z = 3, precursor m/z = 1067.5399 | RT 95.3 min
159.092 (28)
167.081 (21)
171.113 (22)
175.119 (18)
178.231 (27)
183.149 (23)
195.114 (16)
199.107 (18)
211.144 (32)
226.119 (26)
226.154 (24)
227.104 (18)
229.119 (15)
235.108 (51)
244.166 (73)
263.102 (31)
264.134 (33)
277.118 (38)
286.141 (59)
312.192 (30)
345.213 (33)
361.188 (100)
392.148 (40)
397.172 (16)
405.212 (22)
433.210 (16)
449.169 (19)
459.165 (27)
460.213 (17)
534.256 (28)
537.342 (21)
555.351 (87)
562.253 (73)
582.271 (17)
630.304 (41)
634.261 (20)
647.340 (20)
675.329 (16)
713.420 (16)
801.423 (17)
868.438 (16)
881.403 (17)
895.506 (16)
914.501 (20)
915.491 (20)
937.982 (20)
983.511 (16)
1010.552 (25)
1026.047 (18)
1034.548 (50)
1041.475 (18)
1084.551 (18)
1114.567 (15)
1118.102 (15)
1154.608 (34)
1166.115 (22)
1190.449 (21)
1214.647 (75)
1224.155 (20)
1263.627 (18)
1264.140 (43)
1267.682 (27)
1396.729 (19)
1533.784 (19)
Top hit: GLDFEIPPPS[+79.9663]PPLNLHELSGPAEGTPLTPK
Conf.: very high
Chemical formula: C143H223N34O47P | Calculated mass: 3199.5842 Da | Mass error: +4.3 ppm | Matched intensity: 64% | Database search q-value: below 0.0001 | Protein match: SRC kinase signaling inhibitor 1 (Srcin1, Q9QWI6) | Measured neutral mass: 3199.598 Da
Identified fragments:
- b2, 171.113
- internal IP-28, 183.149
- internal PP, 195.114
- internal TP, 199.107
- internal IP, 211.144
- internal GPA, 226.119
- y2-18, 226.154
- internal LD, 229.119
- internal DF-28, 235.108
- y2, 244.166
- internal DF, 263.102
- internal FE, 277.118
- b3, 286.141
- internal TPL, 312.192
- y3, 345.213
- internal DFE, 392.148
- a4, 405.212
- b4, 433.210
- internal PPPS[+79.9663], 459.165
- a5, 534.256
- y5-18, 537.342
- y5, 555.351
- b5, 562.253
- a6, 647.340
- b6, 675.329
- y7, 713.420
- y10, 1010.552
- y20-17^2, 1026.047
- y20^2, 1034.548
- y12, 1154.608
- y23-98^2, 1166.115
- y24-98^2, 1214.647
- y24^2, 1263.627
- y13, 1267.682
- y14, 1396.729
- y15, 1533.784

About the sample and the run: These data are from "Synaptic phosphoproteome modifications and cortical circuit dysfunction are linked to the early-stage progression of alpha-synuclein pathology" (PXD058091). The sample is from Mus musculus. The sample: strain: C57; material: sensorimotor cortex homogenate; treatment: monomeric alpha-synuclein (control); time: 3 months post-injection; extract: phosphopeptide enrichment (PolyMAC). Cleavage enzyme: trypsin. The instrument in this experiment was Orbitrap Fusion Lumos; ions were fragmented by HCD.